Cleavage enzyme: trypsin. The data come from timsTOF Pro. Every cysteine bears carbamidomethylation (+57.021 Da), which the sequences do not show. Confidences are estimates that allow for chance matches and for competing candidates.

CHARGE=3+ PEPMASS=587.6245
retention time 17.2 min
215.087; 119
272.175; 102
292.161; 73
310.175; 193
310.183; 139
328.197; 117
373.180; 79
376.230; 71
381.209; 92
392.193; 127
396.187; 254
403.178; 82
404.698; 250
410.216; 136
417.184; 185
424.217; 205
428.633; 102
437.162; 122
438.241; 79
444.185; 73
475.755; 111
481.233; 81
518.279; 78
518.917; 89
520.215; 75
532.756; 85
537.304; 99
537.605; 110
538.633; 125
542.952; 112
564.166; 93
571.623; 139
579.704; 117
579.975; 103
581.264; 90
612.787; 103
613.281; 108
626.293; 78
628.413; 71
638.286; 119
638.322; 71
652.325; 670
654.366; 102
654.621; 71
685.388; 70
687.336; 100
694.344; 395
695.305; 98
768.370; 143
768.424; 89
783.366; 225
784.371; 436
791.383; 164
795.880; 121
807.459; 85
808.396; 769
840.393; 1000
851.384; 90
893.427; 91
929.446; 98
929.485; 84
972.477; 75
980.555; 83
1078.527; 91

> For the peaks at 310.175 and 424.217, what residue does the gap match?
With a residue mass of 114.043, asparagine (N) matches the gap of 114.042.

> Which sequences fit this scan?
GLSGHELNLGMDINYK - 0.99

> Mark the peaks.
310.175,y2+
392.193,y6++
396.187,b8-NH3++
404.698,b8++
424.217,y3+
481.233,b10-NH3++
537.304,y4+
581.264,b6+
612.787,b12++
652.325,y5+
694.344,b7+
783.366,y6+
795.880,y14++
808.396,b8+
840.393,y7+

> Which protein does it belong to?
3-ketodihydrosphingosine reductase TSC10 (TSC10, P38342), residues 127 to 142.

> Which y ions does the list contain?
y2, y3, y4, y5, y6, y7 and y14.

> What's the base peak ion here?
The peak at m/z 840.393 is assigned to y7+, which represents the last 7 residues (GMDINYK), charge 1+.

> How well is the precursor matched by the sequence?
A theoretical m/z of 587.6260 puts the error at -2.6 ppm.